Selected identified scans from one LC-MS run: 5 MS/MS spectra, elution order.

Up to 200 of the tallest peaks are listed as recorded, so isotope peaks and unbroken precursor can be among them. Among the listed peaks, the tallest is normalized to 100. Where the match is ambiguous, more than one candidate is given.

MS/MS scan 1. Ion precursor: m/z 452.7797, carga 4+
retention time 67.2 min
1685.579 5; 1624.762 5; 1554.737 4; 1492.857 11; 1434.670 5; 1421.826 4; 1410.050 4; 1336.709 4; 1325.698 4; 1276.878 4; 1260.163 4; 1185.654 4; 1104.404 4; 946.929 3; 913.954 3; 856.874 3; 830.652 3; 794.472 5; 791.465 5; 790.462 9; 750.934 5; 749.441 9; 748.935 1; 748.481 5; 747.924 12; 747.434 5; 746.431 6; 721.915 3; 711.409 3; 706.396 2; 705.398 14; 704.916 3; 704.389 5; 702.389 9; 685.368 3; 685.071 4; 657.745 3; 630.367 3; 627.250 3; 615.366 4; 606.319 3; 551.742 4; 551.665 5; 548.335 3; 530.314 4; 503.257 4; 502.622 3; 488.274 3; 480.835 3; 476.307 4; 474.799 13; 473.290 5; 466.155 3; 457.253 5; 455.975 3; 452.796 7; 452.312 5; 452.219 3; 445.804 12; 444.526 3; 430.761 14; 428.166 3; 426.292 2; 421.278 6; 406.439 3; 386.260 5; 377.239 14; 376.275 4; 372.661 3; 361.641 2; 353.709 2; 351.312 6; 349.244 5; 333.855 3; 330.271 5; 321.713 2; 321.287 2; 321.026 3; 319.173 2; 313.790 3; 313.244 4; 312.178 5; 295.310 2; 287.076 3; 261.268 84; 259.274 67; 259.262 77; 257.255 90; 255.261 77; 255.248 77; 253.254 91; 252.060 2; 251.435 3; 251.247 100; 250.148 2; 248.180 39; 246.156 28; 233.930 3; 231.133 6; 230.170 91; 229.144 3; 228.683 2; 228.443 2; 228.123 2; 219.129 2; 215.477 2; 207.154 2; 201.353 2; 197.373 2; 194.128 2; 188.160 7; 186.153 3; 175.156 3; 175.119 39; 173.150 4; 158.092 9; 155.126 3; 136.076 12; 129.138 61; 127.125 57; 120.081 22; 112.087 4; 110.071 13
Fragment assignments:
230.170 → whole tag
129.138 → tag reporter
127.125 → tag reporter
175.119 → y1
246.156 → y2
120.081 → imm F
377.239 → b1
430.761 → y5++
474.799 → b4++
158.092 → y1-NH3
349.244 → a1
503.257 → y4
112.087 → imm R-NH3
476.307 → b2
488.274 → y6++
Call: (+229.16)-FVK(+229.16)DK(+229.16)QEAR (high)
Stretches of unproven order: Q6-E7

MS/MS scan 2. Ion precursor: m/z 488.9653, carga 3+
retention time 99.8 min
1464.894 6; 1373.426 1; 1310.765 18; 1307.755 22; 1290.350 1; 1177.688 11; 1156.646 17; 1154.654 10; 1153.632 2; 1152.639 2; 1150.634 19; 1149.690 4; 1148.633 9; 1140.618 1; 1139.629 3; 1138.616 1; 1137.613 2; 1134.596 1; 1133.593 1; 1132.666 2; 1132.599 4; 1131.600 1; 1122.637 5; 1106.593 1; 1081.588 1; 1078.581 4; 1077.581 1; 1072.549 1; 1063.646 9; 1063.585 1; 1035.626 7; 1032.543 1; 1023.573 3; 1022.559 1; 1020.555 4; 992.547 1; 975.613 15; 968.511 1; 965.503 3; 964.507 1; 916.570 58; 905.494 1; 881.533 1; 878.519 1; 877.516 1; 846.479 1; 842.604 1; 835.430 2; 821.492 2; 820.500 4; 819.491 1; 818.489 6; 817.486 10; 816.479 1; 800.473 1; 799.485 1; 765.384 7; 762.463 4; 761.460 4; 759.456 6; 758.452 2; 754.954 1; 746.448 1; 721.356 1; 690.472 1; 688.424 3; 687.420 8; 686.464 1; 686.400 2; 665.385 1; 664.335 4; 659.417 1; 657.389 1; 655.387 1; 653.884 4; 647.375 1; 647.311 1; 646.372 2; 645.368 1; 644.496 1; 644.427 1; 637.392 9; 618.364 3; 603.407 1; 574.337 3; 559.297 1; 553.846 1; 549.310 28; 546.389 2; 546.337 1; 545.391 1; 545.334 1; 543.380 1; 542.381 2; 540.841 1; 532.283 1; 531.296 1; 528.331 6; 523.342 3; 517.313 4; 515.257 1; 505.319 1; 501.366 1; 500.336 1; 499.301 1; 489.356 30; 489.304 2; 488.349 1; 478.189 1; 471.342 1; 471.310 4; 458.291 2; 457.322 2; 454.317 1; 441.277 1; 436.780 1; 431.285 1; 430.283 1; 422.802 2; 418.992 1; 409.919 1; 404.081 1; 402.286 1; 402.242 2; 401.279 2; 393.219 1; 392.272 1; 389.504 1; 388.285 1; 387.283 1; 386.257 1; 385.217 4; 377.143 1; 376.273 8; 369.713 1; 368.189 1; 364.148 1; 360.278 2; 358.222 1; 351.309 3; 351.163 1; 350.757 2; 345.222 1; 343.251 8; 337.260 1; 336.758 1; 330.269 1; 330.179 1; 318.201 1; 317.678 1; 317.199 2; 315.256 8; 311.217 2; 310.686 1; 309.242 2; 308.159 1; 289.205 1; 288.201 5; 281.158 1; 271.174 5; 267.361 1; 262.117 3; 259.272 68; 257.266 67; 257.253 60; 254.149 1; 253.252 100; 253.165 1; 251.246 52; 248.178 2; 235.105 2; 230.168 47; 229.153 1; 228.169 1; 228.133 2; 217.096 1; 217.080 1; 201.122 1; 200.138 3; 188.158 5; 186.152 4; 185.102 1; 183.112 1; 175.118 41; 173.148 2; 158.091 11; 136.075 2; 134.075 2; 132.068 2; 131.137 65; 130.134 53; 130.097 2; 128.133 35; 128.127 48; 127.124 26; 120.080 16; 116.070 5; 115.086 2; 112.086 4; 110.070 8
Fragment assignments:
131.137 → tag reporter
916.570 → b4
130.134 → tag reporter
128.127 → tag reporter
230.168 → whole tag
175.118 → y1
128.133 → tag reporter
549.310 → y4
127.124 → tag reporter
120.080 → imm F
1177.688 → b6
158.091 → y1-NH3
1063.646 → b5
343.251 → b1
315.256 → a1
765.384 → y6
271.174 → y2-NH3
1122.637 → y7
288.201 → y2
1149.690 → a6
385.217 → y3-NH3
664.335 → y5
112.086 → imm R-NH3
574.337 → int(K(+229.16)TD)
350.757 → b2++
401.279 → b3++
402.242 → y3
532.283 → y4-NH3
647.311 → y5-NH3
392.272 → b3-H2O++
377.143 → int(DFN)
289.205 → y2 13C
478.189 → int(TDFN)
364.148 → int(TDF)
531.296 → y4-H2O
Call: (+229.16)-LK(+229.16)TDFNLR (very high)
From protein: Plasminogen activator inhibitor 1 RNA-binding protein (MGAL_10B051678, A0A8B6ETX6)
Stretches of unproven order: none

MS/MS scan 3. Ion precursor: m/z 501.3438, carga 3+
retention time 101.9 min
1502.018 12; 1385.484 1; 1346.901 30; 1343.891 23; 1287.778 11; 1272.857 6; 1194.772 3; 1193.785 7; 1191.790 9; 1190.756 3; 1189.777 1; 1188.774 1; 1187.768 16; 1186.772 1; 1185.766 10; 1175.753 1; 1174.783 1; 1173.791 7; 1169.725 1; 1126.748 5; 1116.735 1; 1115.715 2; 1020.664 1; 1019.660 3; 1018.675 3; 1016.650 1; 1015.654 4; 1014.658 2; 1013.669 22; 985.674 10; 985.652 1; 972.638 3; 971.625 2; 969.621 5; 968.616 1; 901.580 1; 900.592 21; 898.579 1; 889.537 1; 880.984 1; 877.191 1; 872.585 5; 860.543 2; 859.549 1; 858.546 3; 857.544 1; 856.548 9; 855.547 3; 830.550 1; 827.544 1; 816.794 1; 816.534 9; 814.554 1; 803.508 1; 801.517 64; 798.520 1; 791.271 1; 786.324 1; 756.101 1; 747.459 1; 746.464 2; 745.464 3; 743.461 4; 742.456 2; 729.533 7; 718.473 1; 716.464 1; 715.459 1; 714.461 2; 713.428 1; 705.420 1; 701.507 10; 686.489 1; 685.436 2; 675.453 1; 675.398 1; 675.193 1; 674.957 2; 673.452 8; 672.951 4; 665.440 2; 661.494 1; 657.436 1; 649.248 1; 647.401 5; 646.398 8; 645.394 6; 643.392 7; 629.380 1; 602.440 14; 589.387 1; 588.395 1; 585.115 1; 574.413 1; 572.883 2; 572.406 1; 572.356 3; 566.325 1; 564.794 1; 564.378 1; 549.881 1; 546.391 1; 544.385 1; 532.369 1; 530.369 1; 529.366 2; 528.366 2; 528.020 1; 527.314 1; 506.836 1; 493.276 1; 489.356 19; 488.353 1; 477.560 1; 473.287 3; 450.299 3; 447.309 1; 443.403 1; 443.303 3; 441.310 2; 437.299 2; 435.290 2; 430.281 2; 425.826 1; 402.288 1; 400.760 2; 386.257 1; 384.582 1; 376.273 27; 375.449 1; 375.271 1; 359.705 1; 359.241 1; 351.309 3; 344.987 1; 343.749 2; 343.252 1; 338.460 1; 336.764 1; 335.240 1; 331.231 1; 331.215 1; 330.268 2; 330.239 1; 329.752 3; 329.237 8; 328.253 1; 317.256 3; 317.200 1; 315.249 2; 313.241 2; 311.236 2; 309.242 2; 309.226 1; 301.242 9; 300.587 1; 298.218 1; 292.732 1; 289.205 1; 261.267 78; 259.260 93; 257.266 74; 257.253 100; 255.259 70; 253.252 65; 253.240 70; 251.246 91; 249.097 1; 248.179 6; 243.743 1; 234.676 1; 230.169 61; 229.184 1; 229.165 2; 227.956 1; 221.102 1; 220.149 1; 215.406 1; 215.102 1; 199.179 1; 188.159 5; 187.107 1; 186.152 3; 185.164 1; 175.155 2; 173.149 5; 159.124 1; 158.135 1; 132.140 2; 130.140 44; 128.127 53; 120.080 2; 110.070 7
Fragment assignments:
801.517 → b3
230.169 → whole tag
128.127 → tag reporter
130.140 → tag reporter
376.273 → y1
1013.669 → b5
900.592 → b4
489.356 → y2
602.440 → y3
1502.018 → p
701.507 → y4
985.674 → a5
301.242 → a1
816.534 → y5
329.237 → b1
1173.791 → y6
1126.748 → b6
343.749 → b2++
798.520 → y5-H2O
686.489 → b2
335.240 → b2-NH3++
330.239 → b1 13C
Call: (+229.16)-VK(+229.16)DVLIK(+229.16) (very high)
Stretches of unproven order: none

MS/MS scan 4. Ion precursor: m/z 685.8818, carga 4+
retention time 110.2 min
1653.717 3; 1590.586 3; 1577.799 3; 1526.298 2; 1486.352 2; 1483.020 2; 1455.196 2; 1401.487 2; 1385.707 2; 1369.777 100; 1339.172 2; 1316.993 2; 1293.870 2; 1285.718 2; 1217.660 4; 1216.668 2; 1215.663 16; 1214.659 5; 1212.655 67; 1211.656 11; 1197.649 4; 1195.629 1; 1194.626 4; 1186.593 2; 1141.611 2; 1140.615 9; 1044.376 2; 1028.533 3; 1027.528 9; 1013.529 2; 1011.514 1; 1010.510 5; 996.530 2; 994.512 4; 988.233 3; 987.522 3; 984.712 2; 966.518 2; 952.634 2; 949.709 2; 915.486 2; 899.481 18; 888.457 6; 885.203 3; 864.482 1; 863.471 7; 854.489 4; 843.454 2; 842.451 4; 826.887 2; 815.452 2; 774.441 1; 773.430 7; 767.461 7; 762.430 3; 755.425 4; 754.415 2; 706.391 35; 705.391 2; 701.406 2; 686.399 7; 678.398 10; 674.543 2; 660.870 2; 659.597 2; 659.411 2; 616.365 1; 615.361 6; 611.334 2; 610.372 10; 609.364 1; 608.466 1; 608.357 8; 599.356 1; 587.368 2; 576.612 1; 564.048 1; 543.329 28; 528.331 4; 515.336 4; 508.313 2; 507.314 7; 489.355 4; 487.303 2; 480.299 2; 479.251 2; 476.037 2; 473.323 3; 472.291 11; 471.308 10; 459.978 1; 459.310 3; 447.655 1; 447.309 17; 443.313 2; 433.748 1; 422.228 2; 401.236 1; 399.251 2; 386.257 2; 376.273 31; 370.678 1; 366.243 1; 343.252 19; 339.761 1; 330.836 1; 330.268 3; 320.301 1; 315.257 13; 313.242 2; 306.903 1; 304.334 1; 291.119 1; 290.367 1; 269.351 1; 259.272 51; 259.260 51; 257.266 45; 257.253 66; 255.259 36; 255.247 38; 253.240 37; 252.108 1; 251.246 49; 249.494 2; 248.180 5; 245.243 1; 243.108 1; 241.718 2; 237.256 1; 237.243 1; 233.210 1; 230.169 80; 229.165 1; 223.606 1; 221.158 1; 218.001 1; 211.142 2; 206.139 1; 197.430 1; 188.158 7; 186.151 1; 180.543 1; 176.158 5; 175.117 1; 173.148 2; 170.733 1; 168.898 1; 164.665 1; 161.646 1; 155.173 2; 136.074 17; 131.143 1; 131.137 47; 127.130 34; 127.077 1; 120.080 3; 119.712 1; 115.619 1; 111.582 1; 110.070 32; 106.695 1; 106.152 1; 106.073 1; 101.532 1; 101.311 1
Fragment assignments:
230.169 → whole tag
131.137 → tag reporter
706.391 → b4
127.130 → tag reporter
110.070 → imm H
376.273 → y1
543.329 → b3
343.252 → b1
136.074 → imm Y
447.309 → y2
315.257 → a1
472.291 → b2
678.398 → a4
610.372 → y3
773.430 → y4
888.457 → y5
755.425 → y4-H2O
515.336 → a3
1197.649 → y8
987.522 → y6
587.368 → int(QTK(+229.16))
701.406 → int(NQTK(+229.16))
1186.593 → b8
479.251 → b6++
422.228 → b5++
131.143 → tag reporter
Call: (+229.16)-LEAYHNQTK(+229.16)PLVDYYAK(+229.16) (very high)
From protein: Adenylate kinase (MGAL_10B014075, A0A8B6GKD6)
Stretches of unproven order: Q7-T8, P10-L11

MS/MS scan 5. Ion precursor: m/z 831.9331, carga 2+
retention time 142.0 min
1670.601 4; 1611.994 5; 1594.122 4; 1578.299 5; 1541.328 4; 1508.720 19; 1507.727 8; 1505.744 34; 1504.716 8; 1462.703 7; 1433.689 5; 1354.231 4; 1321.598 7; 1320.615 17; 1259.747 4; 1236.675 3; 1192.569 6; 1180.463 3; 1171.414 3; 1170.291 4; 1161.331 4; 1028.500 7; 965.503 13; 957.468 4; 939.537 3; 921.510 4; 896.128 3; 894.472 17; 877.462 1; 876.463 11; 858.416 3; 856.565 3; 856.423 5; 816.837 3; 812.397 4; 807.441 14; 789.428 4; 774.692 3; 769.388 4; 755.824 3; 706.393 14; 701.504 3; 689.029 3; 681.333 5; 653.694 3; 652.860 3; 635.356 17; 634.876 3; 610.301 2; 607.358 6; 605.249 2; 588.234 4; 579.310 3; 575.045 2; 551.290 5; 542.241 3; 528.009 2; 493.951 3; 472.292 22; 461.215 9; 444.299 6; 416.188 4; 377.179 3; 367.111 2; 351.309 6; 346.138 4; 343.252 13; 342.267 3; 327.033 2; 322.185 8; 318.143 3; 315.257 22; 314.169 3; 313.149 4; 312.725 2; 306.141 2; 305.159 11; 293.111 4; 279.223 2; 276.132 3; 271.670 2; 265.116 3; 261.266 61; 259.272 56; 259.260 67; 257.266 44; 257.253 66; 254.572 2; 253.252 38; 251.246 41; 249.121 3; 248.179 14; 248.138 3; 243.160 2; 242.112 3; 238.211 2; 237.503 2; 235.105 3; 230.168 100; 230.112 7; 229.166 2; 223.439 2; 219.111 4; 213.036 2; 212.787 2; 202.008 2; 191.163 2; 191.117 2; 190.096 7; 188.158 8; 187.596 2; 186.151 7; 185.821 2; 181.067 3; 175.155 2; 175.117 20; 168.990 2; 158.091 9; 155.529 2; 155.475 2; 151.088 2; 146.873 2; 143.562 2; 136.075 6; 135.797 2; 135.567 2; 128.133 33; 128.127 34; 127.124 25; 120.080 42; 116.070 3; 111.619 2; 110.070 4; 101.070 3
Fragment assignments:
230.168 → whole tag
120.080 → imm F
128.127 → tag reporter
128.133 → tag reporter
127.124 → tag reporter
472.292 → b2
315.257 → a1
175.117 → y1
1320.615 → y11
635.356 → b3
894.472 → b6
706.393 → b4
807.441 → b5
343.252 → b1
965.503 → b7
876.463 → b6-H2O
305.159 → y2-NH3
158.091 → y1-NH3
322.185 → y2
1028.500 → y9
444.299 → a2
136.075 → imm Y
607.358 → a3
681.333 → y5-NH3
856.423 → y7
551.290 → y4
957.468 → y8
769.388 → y6
789.428 → b5-H2O
101.070 → imm Q
377.179 → int(FTQ)
306.141 → int(SAF)
877.462 → b6-H2O 13C
Call: (+229.16)-IEYATSAFTQFR (very high)
Stretches of unproven order: T9-Q10

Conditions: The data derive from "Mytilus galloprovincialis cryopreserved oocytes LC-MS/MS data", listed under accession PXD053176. Species of origin: Mytilus galloprovincialis. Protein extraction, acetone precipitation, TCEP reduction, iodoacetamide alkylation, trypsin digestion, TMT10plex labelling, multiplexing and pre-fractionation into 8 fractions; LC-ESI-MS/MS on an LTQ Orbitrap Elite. Conditions of this sample: material: oocytes; multiplexed conditions: seawater control, DMSO 1.5 M, ethylene glycol 1.5 M, each cryoprotectant with flash freezing or monitored slow freezing; fraction: 7. Proteins were cut into peptides with trypsin. Spectra from LTQ Orbitrap Elite.